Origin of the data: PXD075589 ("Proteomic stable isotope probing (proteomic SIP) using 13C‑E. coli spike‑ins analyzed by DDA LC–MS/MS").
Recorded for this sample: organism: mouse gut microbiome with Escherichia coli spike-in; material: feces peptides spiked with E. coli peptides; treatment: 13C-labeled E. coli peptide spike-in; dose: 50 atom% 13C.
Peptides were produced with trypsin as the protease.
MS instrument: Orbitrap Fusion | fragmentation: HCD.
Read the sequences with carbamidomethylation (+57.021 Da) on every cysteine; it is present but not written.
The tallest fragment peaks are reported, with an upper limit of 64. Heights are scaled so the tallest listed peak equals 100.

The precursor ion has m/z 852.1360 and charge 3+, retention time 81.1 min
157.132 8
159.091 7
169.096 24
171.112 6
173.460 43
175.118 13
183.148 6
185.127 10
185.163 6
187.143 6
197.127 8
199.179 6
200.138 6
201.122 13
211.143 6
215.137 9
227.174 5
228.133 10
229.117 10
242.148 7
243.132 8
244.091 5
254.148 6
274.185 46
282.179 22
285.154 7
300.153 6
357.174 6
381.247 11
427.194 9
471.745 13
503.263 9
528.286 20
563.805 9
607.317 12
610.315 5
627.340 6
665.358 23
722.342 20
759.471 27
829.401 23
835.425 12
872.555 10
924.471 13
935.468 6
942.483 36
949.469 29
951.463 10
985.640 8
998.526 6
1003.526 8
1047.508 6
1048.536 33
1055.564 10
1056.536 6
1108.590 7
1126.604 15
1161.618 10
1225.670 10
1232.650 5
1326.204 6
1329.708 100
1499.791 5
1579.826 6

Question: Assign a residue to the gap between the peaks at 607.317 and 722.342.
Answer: Taking the difference yields 115.025, in agreement with aspartate (D), residue mass 115.027.

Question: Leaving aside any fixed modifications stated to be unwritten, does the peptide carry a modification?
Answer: No modifications to list.

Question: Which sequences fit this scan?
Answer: QGVQTISDLIAVPALVNLDFADVR
How sure: very strong

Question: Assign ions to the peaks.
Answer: 157.132 int IA-CO; 169.096 int PA; 171.112 int AV; 175.118 y1; 185.127 int IA; 187.143 int TI-CO; 197.127 int VP; 199.179 int LI-CO; 200.138 int VQ-CO; 201.122 int IS; 215.137 int TI; 227.174 int LI; 228.133 int VQ; 229.117 int DL; 274.185 y2; 282.179 int PAL; 285.154 b3; 381.247 int IAVP; 607.317 y5; 610.315 b6-NH3; 627.340 b6; 665.358 y12++; 722.342 y6; 829.401 b8; 835.425 y7; 924.471 b9-H2O; 942.483 b9; 949.469 y8; 1048.536 y9; 1055.564 b10; 1108.590 b11-H2O; 1126.604 b11; 1161.618 y10; 1225.670 b12; 1232.650 y11; 1329.708 y12

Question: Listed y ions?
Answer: y1, y2, y5, y6, y7, y8, y9, y10, y11 and y12.